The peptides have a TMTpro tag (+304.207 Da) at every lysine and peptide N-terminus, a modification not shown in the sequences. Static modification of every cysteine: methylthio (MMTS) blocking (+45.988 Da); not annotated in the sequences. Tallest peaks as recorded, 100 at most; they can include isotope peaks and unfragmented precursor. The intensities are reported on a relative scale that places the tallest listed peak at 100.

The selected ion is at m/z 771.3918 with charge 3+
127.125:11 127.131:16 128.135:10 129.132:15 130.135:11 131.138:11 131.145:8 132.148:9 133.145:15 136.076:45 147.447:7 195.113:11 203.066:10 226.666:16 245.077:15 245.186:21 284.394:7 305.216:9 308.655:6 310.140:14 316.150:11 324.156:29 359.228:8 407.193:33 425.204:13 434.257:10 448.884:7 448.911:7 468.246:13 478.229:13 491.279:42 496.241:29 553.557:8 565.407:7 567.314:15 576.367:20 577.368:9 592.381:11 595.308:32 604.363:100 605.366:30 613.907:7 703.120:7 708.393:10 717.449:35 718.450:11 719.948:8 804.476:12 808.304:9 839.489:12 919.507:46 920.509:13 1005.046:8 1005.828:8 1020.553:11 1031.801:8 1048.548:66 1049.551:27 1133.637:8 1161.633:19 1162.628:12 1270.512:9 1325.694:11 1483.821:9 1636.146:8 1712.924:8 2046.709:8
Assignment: EGILSDEIYCPPETAVLL, high
Modified residues: only the fixed ones; Molecular formula: C97[13C]7H167N19[15N]2O33S2; Precursor mass error: -5.0 ppm; Share of listed intensity explained: 74%; Bond coverage: 10 of 17; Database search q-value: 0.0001; Neutral mass: 2311.154 Da; Residues the ladder does not order: Y9-C10, P11-V16
Labelled peaks: 127.125: reporter ion, 127.131: reporter ion, 128.135: reporter ion, 129.132: reporter ion, 130.135: reporter ion, 131.138: reporter ion, 131.145: reporter ion, 132.148: reporter ion, 133.145: reporter ion, 136.076: immonium Y, 195.113: internal-PP, 203.066: internal-SD, 245.077: internal-DE, 245.186: y2, 305.216: whole tag, 316.150: internal-LSD, 324.156: internal-PPE, 425.204: internal-PPET, 434.257: b1, 491.279: b2, 496.241: internal-PPETA, 576.367: a3, 577.368: a3+i, 595.308: internal-PPETAV, 604.363: b3, 605.366: b3+i, 717.449: b4, 718.450: b4+i, 804.476: b5, 839.489: y8, 919.507: b6, 920.509: b6+i, 1020.553: a7, 1048.548: b7, 1049.551: b7+i, 1133.637: a8, 1161.633: b8, 1162.628: b8+i

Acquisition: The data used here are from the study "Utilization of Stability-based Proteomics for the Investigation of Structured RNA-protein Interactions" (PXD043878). Sample organism: Homo sapiens. Sample conditions: strain: LNCaP; material: nuclear lysate. The peptides come from proteins digested with trypsin. Precursors were fragmented using HCD; instrument: Orbitrap Exploris 480.